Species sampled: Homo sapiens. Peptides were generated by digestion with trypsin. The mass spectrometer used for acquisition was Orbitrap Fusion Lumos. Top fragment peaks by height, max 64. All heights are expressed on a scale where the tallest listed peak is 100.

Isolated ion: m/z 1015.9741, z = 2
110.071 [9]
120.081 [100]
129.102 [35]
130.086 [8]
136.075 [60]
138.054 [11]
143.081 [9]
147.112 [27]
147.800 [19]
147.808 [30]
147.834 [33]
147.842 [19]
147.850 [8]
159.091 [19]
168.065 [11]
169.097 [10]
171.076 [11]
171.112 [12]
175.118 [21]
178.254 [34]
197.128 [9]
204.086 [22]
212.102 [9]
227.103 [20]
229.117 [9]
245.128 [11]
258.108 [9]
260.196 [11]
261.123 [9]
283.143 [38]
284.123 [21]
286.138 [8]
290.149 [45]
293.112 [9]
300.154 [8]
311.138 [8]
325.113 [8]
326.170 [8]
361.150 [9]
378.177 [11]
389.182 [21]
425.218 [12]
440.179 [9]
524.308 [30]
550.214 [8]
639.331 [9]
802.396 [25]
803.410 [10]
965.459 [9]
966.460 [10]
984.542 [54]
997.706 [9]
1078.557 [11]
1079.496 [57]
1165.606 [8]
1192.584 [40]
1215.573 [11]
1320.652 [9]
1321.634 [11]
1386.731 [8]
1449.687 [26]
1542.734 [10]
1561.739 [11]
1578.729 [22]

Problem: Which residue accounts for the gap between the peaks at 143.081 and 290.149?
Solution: It works out to 147.068, which fits phenylalanine (F) (residue mass 147.068).

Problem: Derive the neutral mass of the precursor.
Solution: Multiplying (m/z − 1.00728) by 2 gives a neutral mass of 2029.934 Da.

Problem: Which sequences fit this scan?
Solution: AAFYEEQINYYDTYIK
Confidence in the match: high
Also possible: n/a

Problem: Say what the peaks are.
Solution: 120.081 (immonium F), 129.102 (y1-18), 130.086 (y1-17), 136.075 (immonium Y), 143.081 (b2), 147.112 (y1), 258.108 (int(EQ)), 260.196 (y2), 283.143 (int(FY-28)), 290.149 (b3), 293.112 (int(YE)), 311.138 (int(FY)), 440.179 (int(FYE)), 524.308 (y4), 550.214 (int(YEEQ)), 639.331 (y5), 802.396 (y6), 965.459 (y7), 966.460 (y7+i), 1079.496 (y8), 1192.584 (y9), 1320.652 (y10), 1449.687 (y11), 1578.729 (y12)

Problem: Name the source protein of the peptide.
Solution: Ras GTPase-activating-like protein IQGAP2 (IQGAP2, Q13576), residues 1432 to 1447.

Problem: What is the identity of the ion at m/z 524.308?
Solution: Ion y4 is the peak at m/z 524.308: the last 4 residues (TYIK), charge 1+.

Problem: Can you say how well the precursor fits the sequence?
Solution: We calculate m/z 1015.9727, so the error is +1.3 ppm.